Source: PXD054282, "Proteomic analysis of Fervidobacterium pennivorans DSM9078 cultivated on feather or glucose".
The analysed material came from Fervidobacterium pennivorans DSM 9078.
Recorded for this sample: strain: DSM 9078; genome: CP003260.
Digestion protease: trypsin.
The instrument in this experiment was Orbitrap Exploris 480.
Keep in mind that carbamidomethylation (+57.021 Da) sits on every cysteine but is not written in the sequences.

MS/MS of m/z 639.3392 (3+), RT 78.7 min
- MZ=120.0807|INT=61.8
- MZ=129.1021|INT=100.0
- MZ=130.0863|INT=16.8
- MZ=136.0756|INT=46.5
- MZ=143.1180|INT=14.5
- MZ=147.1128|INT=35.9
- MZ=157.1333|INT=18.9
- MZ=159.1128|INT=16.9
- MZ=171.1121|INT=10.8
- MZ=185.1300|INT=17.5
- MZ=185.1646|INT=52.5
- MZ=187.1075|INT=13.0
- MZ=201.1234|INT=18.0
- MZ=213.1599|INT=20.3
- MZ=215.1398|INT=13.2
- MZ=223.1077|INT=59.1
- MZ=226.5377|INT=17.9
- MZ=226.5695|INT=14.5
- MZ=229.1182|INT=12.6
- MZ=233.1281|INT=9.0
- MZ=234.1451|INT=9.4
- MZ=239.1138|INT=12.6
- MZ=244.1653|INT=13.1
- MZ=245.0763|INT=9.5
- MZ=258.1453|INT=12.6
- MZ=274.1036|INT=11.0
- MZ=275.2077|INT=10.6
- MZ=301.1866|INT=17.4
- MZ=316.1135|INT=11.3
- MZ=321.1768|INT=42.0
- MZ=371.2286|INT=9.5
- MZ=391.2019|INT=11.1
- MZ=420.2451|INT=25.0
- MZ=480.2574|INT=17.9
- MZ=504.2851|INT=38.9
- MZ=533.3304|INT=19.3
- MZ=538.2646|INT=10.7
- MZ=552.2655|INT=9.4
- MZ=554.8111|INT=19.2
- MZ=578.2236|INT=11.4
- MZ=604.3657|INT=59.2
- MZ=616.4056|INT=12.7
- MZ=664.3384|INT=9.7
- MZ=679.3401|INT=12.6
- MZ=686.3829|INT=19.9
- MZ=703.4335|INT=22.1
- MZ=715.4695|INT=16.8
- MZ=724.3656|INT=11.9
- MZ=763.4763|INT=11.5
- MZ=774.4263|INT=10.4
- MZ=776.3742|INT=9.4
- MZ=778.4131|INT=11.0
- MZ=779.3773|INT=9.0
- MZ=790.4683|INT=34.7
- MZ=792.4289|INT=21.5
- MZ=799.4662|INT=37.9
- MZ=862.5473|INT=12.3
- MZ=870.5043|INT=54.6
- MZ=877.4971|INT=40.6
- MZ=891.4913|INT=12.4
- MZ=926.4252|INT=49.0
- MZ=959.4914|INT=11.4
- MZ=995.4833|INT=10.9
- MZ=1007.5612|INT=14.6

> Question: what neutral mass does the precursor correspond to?
1914.996 Da = 3 × (m/z − 1.00728).

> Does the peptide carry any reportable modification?
No, none.

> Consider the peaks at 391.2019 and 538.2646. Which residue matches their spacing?
The separation is 147.0627, consistent with phenylalanine (F) at residue mass 147.0684.

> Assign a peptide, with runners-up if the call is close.
FDKFSVSDLSSVALVSSK - 99%

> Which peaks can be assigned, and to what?
120.08 [Imm-F], 129.10 [y_1-H2O], 130.09 [y_1-NH3], 147.11 [y_1], 234.15 [y_2], 258.15 [internal SVA], 321.18 [y_3], 371.23 [internal SVAL], 391.20 [b_3], 420.25 [y_4], 533.33 [y_5], 538.26 [b_4], 604.37 [y_6], 703.43 [y_7], 724.37 [b_6], 790.47 [y_8], 877.50 [y_9], 926.43 [b_8]